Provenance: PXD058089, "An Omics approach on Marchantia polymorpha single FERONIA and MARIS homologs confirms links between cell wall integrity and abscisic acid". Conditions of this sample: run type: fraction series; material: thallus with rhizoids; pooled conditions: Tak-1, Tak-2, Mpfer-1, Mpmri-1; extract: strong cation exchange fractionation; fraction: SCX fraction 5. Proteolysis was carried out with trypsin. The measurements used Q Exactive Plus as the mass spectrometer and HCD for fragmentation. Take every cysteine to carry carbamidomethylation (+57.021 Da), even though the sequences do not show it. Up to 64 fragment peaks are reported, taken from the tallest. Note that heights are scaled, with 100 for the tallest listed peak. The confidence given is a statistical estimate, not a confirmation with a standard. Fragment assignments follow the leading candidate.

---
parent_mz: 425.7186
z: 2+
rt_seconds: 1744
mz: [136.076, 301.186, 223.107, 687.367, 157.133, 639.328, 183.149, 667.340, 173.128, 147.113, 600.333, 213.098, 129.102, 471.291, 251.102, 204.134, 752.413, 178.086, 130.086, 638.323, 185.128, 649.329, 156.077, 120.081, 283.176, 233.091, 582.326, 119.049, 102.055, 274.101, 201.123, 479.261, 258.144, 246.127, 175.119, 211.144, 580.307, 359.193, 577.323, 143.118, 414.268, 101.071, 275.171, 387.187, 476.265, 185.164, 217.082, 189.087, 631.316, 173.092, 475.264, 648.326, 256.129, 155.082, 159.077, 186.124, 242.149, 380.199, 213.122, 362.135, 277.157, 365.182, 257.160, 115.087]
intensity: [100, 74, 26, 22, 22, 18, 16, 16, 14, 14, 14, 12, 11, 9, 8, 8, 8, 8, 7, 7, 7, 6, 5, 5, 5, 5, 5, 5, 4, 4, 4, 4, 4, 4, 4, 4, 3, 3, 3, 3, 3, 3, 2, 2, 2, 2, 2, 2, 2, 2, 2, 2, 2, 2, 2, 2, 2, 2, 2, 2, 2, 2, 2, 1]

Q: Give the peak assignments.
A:
* 147.11 = y1 +K
* 204.13 = y2 +G
* 301.19 = y3 +P
* 414.27 = y4 +L
* 471.29 = y5 +G
* 600.33 = y6 +E
* 687.37 = y7 +S
* 251.10 = b2 +YS
* 129.10 = y1-H2O
* 130.09 = y1-NH3
* 186.12 = y2-H2O
* 283.18 = y3-H2O
* 582.33 = y6-H2O
* 233.09 = b2-H2O
* 362.14 = b3-H2O
* 223.11 = a2
* 155.08 = int(PG)
* 183.15 = int(LP-CO)
* 189.09 = int(SE-CO)
* 211.14 = int(LP)
* 217.08 = int(SE)
* 274.10 = int(SEG)
* 387.19 = int(SEGL)
* 102.06 = imm E
* 136.08 = imm Y

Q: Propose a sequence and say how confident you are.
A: YSEGLPGK
Estimated probability: 0.99

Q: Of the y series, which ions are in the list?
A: y1, y2, y3, y4, y5, y6 and y7.

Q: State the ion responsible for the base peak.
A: At m/z 136.076: imm Y, corresponding to the immonium ion of tyrosine.